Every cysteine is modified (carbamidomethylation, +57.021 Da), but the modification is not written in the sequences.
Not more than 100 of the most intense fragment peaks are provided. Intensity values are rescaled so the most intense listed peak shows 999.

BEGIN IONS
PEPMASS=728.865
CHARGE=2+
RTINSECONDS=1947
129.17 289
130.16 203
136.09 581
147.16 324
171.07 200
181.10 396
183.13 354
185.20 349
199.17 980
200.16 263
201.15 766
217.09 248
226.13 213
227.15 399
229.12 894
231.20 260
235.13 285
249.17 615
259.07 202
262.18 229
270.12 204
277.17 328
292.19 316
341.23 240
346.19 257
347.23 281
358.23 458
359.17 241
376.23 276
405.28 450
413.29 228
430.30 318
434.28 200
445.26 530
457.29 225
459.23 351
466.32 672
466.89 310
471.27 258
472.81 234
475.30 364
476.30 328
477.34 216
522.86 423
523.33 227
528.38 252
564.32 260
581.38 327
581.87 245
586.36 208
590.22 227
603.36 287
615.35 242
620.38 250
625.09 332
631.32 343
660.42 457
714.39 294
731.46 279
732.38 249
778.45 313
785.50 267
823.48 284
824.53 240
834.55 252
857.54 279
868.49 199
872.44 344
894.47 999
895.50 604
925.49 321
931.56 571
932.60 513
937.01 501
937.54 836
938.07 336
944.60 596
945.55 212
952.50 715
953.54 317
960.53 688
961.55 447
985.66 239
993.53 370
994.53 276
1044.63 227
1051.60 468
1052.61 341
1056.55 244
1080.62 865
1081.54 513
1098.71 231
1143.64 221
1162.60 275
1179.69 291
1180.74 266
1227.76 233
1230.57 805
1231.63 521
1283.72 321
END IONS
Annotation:
129.17	y1-H2O
147.16	y1
199.17	a2
227.15	b2
564.32	y4
778.45	y6
925.49	y7
1056.55	y8
1143.64	y9
1230.57	y10
1231.63	y10 M+1
Shortlist:
1) IISSMFTLCEQK (confidence 90%)
2) DLFSVYQQNVDK with an M+1 precursor (confidence 5%)
More than one sequence is compatible with the scan.
Chemical formula: C63H105N15O20S2; Bond coverage: 7 of 11; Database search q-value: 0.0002; Neutral mass: 1455.715 Da

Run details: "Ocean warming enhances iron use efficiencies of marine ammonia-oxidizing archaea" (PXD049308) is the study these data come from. The material is from Nitrosopumilus maritimus SCM1. The sample: strain: SCM1; material: whole cells; medium: trace metal clean medium with 1 mM ammonia. Protease: trypsin. Instrument: Orbitrap Fusion. Fragment m/z values are accurate only to about 0.5.